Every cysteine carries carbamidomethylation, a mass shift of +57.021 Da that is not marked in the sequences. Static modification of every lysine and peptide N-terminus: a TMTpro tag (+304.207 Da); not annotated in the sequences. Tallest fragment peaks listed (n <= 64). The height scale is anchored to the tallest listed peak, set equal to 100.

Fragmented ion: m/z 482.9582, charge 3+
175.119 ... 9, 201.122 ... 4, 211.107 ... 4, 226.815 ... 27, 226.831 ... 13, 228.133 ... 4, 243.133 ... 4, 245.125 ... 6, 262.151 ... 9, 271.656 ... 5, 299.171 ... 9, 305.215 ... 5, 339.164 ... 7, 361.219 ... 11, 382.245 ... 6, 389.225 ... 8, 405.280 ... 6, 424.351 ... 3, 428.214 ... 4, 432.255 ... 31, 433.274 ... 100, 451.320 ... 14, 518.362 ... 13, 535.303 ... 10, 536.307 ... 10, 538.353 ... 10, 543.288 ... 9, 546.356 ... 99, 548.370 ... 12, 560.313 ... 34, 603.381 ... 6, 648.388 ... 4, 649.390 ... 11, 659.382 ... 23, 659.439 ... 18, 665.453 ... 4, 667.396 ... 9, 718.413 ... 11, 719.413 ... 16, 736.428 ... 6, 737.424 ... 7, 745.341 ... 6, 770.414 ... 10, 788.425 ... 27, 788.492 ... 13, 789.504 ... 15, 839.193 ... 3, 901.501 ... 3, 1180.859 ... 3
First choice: QLIEVQAVSR
ID confidence: 0.99
Mods: only the fixed ones
Formula: C57[13C]7H112N16[15N]2O19
Monoisotopic mass: 1445.8527 Da
Mass error: +0.1 ppm
Intensity explained: 64%
From protein: Amine oxidase, flavin-containing (Bd2540, Q6MK71)
Protein positions: 217-226
Assigned peaks:
  175.119 y1+
  228.133 internal VQ
  243.133 internal IE
  245.125 y2-NH3+
  262.151 y2+
  271.656 y5-H2O++
  299.171 internal VQA
  305.215 tag ion
  361.219 y3+
  405.280 a1+
  428.214 internal EVQA
  432.255 y4+
  433.274 b1+
  518.362 a2+
  543.288 y5-NH3+
  546.356 b2+
  560.313 y5+
  659.382 y6+
  659.439 b3+
  770.414 y7-H2O+
  788.425 y7+
  901.501 y8+

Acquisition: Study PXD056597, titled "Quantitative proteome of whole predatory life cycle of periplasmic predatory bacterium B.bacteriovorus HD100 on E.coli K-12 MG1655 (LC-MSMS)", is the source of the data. The sample comes from Bdellovibrio bacteriovorus HD100. Recorded for this sample: strain: HD100 and K-12 MG1655; material: cell pellet; genotype: wild type; medium: Ca/HEPES buffer. Protease: trypsin. Acquired on Orbitrap Fusion Lumos.